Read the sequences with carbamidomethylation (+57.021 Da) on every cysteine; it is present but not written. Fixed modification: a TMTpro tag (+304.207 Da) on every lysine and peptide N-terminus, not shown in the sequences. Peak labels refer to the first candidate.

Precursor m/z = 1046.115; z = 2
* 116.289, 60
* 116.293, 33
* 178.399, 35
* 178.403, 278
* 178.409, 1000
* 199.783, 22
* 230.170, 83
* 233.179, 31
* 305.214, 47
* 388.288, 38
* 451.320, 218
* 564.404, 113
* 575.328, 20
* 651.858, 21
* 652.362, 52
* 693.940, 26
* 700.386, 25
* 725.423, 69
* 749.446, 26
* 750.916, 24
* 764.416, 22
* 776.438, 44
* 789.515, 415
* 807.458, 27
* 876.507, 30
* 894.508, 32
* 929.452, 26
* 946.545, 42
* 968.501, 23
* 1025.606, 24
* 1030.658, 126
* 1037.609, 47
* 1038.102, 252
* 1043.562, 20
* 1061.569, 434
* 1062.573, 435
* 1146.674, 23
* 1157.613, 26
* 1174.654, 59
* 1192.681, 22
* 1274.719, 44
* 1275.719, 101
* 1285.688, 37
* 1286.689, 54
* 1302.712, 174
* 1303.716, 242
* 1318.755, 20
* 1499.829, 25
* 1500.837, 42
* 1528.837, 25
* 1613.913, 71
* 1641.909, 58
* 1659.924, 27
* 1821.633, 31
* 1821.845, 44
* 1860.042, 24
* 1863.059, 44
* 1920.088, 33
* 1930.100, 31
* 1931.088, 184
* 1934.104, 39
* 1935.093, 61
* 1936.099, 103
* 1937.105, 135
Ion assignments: {"y1 +K": 451.320, "y2 +L": 564.404, "y4 +PQ": 789.515, "y6 +LQ": 1030.658, "b3 +RWE": 776.438, "b5 +VA": 946.545, "b6 +D": 1061.569, "b7 +L": 1174.654, "b8 +Q": 1302.712, "b8²⁺": 651.858, "b9²⁺ +P": 700.386, "b10²⁺ +Q": 764.416, "b6-H2O": 1043.562, "b8-NH3": 1285.688, "a8": 1274.719, "parent-NH3²⁺": 1037.609, "whole tag": 305.214, "b6 13C": 1062.573, "b8-NH3 13C": 1286.689, "b8 13C": 1303.716}
Candidate peptides: {"RWEVADLQPQLK": "high, 99%"}
Mods: only the fixed ones
Backbone bonds with an ion: 8 of 11
From protein: Cytochrome b-c1 complex subunit 2, mitochondrial (UQCRC2, P22695)
Taxon: Homo sapiens
Precursor neutral mass: 2090.215 Da
Residues the ladder does not order: R1-E3, V4-A5

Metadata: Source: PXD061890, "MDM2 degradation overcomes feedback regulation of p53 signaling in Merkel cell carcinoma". The origin of the sample is Homo sapiens. The digest was prepared with trypsin. MS instrument: Orbitrap Fusion Lumos | fragmentation: HCD.